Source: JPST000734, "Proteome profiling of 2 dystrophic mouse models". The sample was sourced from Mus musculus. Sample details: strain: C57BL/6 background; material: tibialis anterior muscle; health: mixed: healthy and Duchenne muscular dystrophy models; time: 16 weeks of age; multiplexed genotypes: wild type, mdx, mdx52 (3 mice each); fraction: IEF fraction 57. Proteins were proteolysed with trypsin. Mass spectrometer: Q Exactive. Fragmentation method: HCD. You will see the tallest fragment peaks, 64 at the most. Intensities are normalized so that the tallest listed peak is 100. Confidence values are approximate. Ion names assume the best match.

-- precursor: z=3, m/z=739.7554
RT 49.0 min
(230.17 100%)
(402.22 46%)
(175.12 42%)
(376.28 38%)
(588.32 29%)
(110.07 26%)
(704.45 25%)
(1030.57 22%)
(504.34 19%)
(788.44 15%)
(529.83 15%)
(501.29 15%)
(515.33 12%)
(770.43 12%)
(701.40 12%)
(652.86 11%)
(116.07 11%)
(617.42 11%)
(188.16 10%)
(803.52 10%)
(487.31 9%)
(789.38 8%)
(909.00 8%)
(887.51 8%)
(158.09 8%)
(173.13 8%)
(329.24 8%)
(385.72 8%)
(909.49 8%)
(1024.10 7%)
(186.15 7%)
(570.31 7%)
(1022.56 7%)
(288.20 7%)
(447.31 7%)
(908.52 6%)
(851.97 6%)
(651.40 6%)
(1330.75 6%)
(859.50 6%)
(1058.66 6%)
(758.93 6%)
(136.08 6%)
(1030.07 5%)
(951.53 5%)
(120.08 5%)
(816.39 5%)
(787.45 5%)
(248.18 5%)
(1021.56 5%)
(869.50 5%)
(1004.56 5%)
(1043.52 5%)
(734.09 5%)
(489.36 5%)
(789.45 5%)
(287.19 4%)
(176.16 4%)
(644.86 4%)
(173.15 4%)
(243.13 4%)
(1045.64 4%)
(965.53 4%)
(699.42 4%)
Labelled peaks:
158.09,y1-NH3
175.12,y1
230.17,cleaved tag
243.13,int VE[Methyl]
287.19,b1
288.20,y2
402.22,b2
487.31,int K[TMT6plex]E
501.29,b3
515.33,y4
529.83,y7++
570.31,b4-H2O
588.32,b4
701.40,b5
734.09,precursor-NH3+++
758.93,y11++
770.43,b6-H2O
787.45,b11++
788.44,b6
851.97,b12++
869.50,b7-H2O
887.51,b7
908.52,y14++
965.53,b14++
1030.57,b8
1058.66,y7
1330.75,y9
Match: [TMT6plex]-GDVSISVE[Methyl]EGK[TMT6plex]ENLLR [0.85]; anything else [0.15]
PTMs: a TMT 6/10/11-plex tag on the N-terminus, methylation on E8 and a TMT 6/10/11-plex tag on K11
Molecular formula: C90[13C]8H167N23[15N]2O32
Cleavages seen: 13 of 15
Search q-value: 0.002
Neutral mass: 2216.244 Da